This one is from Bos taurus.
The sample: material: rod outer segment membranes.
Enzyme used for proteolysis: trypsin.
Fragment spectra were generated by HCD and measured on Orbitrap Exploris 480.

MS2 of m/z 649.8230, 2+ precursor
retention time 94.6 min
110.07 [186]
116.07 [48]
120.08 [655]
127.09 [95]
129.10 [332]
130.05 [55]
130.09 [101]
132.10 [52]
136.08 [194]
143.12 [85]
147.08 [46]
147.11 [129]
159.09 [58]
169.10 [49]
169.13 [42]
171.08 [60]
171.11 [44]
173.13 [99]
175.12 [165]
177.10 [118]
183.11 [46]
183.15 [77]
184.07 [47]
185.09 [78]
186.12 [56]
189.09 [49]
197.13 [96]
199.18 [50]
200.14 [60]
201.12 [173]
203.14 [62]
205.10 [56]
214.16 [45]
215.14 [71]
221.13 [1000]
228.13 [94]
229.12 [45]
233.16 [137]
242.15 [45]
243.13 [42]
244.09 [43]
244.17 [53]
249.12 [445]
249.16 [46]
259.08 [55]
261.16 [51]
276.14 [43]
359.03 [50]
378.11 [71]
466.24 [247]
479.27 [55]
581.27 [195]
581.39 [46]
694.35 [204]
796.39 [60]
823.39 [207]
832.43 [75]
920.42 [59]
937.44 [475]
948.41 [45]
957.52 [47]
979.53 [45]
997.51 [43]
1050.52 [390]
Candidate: TFINELDSGFR 99%
Mods: none
Elemental formula: C58H87N15O19
Theoretical neutral mass: 1297.6303 Da
Explained intensity: 62%
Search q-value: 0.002
Protein: Translin (TSN, Q08DM8)
Specificity: one end was not made by the enzyme
Order taken from the database: T1-F2, S8-F10
Interpreted peaks:
- 175.12: y1
- 466.24: y4
- 581.27: y5
- 694.35: y6
- 823.39: y7
- 937.44: y8
- 1050.52: y9
- 249.12: b2
- 920.42: y8-NH3
- 221.13: a2
- 177.10: int(GF-CO)
- 200.14: int(IN-CO)
- 201.12: int(LD-CO)
- 205.10: int(GF)
- 215.14: int(EL-CO)
- 228.13: int(IN)
- 229.12: int(LD)
- 233.16: int(FI-CO)
- 243.13: int(EL)
- 244.09: int(NE)
- 261.16: int(FI)
- 120.08: imm F